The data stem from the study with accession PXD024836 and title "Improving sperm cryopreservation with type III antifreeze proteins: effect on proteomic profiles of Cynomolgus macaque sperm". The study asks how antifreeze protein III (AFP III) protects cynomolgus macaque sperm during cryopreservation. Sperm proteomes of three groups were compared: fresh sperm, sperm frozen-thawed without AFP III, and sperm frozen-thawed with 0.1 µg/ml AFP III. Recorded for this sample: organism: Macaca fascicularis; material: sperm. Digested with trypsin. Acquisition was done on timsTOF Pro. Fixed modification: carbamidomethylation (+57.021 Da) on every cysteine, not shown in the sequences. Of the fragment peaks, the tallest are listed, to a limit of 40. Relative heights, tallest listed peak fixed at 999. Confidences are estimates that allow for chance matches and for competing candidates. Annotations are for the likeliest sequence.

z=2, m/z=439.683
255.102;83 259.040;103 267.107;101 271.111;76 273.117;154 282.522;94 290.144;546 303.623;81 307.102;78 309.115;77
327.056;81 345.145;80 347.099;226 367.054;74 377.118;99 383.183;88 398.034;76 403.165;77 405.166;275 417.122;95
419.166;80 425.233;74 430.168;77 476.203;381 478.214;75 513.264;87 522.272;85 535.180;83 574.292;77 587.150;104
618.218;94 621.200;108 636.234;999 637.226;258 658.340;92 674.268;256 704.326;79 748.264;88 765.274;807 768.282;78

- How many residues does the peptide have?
  Residues: 7.

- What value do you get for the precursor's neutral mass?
  The value is 877.351 Da, the product of (m/z − 1.00728) and 2.

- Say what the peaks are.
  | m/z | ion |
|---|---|
| 290.144 | y2+ +DR |
| 405.166 | y3+ +D |
| 476.203 | y4+ +A |
| 636.234 | y5+ +C |
| 765.274 | y6+ +E |
| 403.165 | b3+ +LEC |
| 273.117 | y2-NH3+ |
| 618.218 | y5-H2O+ |
| 347.099 | internal CAD |

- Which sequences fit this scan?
  LECADDR, probability 99%

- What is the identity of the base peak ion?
  At m/z 636.234: y5+, corresponding to the last 5 residues (CADDR), charge 1+.